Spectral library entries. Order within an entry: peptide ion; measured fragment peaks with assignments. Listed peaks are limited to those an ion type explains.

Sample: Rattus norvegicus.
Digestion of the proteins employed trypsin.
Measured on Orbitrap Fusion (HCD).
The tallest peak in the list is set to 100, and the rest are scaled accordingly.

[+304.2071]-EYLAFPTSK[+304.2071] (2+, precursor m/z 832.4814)
277.154 4 internal YL
305.214 22 whole tag
406.262 14 a1
434.257 75 b1
451.320 25 y1
538.352 25 y2
569.325 13 a2
597.320 51 b2
639.400 8 y3
682.409 12 a3
710.404 55 b3
736.452 100 y4
781.441 67 b4
883.520 21 y5
900.514 13 a5
928.509 30 b5
929.512 33 b5 M+1
954.557 11 y6
955.561 12 y6 M+1
P(correct): 99%

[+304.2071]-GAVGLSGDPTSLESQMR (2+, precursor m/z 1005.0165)
158.092 3 y1-NH3
175.119 15 y1
289.133 5 y2-NH3
305.214 9 whole tag
306.159 2 y2
362.236 16 b1
405.278 10 a2
433.273 31 b2
504.346 8 a3
521.250 18 y4
532.341 20 b3
589.363 16 b4
650.292 3 y5
674.452 3 a5
702.447 9 b5
789.478 4 b6
850.409 2 y7
961.527 29 b8
996.514 5 precursor-NH3++
1030.499 5 y9-H2O
1048.509 85 y9
1049.512 100 y9 M+1
1307.590 3 y12
1477.695 4 y14
P(correct): 99%

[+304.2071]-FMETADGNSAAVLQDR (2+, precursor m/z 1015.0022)
175.119 54 y1
273.119 5 y2-NH3
305.214 21 whole tag
401.178 7 y3-NH3
418.204 8 y3
424.288 25 a1
452.283 43 b1
514.262 6 y4-NH3
531.288 15 y4
555.328 5 a2
583.323 16 b2
630.357 6 y5
684.370 8 a3
701.393 8 y6
712.366 24 b3
772.431 9 y7
813.413 10 b4
859.462 7 y8
884.450 8 b5
956.478 5 y9-NH3
999.477 22 b6
1006.492 6 precursor-NH3++
1030.527 100 y10
1145.554 12 y11
1170.541 5 b8
1216.590 13 y12
1317.638 19 y13
1399.647 6 b11
1446.680 8 y14
1577.720 11 y15
P(correct): 99%

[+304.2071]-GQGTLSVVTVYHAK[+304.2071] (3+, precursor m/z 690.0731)
136.076 15 immonium Y
201.123 22 internal LS
301.130 19 internal YH
305.215 41 whole tag
330.212 42 y3++
451.320 99 y1
522.357 100 y2
630.353 14 b4-H2O
648.363 33 b4
659.416 58 y3
761.448 20 b5
822.480 27 y4
830.469 34 b6-H2O
848.480 36 b6
929.538 27 b7-H2O
947.547 41 b7
1046.618 25 b8
1129.655 13 b9-H2O
P(correct): 99%

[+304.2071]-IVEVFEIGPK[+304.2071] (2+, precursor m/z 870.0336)
120.081 11 immonium F
305.214 49 whole tag
390.303 41 a1
418.298 93 b1
451.320 31 y1
517.367 35 b2
548.372 59 y2
605.394 100 y3
646.409 70 b3
717.482 7 a4
718.478 29 y4
745.477 41 b4
847.520 12 y5
892.546 25 b5
994.589 16 y6
1021.588 53 b6
1134.671 16 b7
1191.694 11 b8
1321.767 6 y9
P(correct): 99%

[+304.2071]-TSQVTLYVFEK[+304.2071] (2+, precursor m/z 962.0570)
305.214 58 whole tag
378.267 14 a1
406.262 59 b1
451.320 100 y1
493.294 35 b2
580.362 46 y2
593.358 22 a3
603.342 15 b3-H2O
621.352 98 b3
692.426 28 a4
720.421 84 b4
727.431 75 y3
803.458 25 b5-H2O
821.469 83 b5
826.499 51 y4
906.558 14 a6
916.542 36 b6-H2O
934.552 81 b6
989.563 53 y5
1069.621 16 a7
1097.615 69 b7
1102.646 22 y6
1196.685 38 b8
1203.693 23 y7
1343.751 8 b9
P(correct): 99%